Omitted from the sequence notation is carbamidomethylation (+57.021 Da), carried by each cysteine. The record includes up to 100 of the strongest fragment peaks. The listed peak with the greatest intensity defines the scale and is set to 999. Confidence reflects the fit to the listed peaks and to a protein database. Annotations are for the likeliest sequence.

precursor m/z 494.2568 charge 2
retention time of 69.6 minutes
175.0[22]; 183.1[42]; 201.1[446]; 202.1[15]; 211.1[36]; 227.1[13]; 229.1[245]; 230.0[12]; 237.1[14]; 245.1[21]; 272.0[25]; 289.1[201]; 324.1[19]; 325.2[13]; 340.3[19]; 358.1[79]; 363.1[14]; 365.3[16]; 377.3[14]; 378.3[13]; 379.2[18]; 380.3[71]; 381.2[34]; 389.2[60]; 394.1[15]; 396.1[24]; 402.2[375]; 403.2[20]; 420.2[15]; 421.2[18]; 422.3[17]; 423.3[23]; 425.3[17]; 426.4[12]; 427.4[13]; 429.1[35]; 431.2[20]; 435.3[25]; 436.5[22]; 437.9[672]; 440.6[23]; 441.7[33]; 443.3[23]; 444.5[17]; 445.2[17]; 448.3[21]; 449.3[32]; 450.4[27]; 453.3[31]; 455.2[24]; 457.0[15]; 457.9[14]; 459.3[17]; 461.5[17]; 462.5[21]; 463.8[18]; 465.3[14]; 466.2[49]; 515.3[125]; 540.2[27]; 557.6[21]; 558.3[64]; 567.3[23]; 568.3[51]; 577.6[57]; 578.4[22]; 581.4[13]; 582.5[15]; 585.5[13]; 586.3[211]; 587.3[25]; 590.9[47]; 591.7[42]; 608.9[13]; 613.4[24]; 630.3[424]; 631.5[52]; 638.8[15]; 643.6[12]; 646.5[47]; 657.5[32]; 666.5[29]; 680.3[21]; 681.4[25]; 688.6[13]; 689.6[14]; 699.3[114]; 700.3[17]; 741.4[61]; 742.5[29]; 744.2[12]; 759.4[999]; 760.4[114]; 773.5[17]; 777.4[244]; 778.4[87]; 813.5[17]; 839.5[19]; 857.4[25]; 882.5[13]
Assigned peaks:
m/z 175.0: y_1
m/z 289.1: y_2
m/z 402.2: y_3
m/z 515.3: y_4
m/z 630.3: y_5
m/z 759.4: y_6
m/z 229.1: b_2
m/z 358.1: b_3
m/z 586.3: b_5
m/z 699.3: b_6
m/z 741.4: y_6-H2O
m/z 211.1: b_2-H2O
m/z 455.2: b_4-H2O
m/z 568.3: b_5-H2O
m/z 201.1: a_2
m/z 403.2: y_3 13C
m/z 587.3: b_5 13C
m/z 631.5: y_5 13C
m/z 700.3: b_6 13C
m/z 742.5: y_6-H2O 13C
m/z 760.4: y_6 13C
Assignment: DIEDLINR
ID confidence: 0.99
Chemical formula: C41H70N12O16; Monoisotopic mass: 986.5033 Da; Bond coverage: 6 of 7; Measured neutral mass: 986.499 Da; Residues whose order the peaks leave open: D1-I2

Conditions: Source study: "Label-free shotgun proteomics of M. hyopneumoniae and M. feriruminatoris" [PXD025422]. Species in the dataset: Mesomycoplasma hyopneumoniae 232 and Mycoplasma feriruminatoris. Enzymatic digestion was performed using trypsin. Spectra from LTQ Orbitrap Velos, fragmentation method CID. Fragment tolerance: 0.5 m/z.